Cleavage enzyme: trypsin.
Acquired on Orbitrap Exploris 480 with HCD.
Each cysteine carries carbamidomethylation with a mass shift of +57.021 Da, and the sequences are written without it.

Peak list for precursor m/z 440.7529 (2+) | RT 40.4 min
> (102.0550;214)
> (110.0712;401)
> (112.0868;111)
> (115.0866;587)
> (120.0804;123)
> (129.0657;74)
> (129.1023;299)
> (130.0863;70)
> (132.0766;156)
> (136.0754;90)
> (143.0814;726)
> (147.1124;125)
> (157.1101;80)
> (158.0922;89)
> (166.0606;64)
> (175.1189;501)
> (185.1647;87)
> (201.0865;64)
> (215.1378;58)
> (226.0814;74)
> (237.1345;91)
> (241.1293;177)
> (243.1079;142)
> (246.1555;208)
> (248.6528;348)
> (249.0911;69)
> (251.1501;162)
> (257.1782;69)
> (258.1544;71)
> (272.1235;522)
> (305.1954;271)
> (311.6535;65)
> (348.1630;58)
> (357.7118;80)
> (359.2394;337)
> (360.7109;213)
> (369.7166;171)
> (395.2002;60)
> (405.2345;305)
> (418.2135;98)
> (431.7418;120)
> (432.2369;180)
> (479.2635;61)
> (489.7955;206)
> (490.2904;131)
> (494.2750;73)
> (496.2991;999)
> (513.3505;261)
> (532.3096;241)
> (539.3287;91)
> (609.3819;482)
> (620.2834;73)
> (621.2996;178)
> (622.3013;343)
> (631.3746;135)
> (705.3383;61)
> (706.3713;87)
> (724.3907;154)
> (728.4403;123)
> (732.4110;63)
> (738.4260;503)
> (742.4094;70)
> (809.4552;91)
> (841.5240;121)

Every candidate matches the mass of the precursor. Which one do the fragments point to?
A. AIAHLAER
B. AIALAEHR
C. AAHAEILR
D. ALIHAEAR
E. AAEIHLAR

E, that is, AAEIHLAR.

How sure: secure, 99%
Fragment matches: imm E = 102.06; imm H = 110.07; imm R-17 = 112.09; a2 = 115.09; b2 = 143.08; y1-18 = 157.11; y1-17 = 158.09; y1 = 175.12; int. AE = 201.09; y2 = 246.16; y4(2+) = 248.65; int. IH = 251.15; b3 = 272.12; y5(2+) = 305.20; y3 = 359.24; y6-18(2+) = 360.71; y6(2+) = 369.72; y7(2+) = 405.23; prec-17(2+) = 432.24; y4 = 496.30; y5 = 609.38; y6 = 738.43; y7 = 809.46